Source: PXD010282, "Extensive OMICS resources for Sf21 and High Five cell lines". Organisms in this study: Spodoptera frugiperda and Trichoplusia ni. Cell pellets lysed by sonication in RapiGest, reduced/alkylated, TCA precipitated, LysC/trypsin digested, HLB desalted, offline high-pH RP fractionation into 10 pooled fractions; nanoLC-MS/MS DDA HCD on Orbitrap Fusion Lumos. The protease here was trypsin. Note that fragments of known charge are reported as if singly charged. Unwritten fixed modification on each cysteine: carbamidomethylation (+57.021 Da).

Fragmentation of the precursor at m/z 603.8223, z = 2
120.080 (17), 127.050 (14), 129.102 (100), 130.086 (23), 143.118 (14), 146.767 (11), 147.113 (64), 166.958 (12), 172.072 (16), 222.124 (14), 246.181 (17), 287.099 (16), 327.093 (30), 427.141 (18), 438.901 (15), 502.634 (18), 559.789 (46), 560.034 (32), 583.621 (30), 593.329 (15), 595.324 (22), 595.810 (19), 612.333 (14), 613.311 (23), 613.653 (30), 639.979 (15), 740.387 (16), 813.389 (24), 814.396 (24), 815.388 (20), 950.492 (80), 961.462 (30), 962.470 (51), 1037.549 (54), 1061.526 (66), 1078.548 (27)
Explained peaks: y1 147.11; y2 246.18; y8 950.49; y9 1078.55; b7 814.40; b8 961.46; y1-H2O 129.10; y1-NH3 130.09; y9-NH3 1061.53; F immonium 120.08
First choice: KQEEGIEFVK, probability 0.99
Mods: none
Calculated monoisotopic mass: 1205.6292 Da
Precursor error: +0.7 ppm
Backbone bonds with an ion: 5 of 9
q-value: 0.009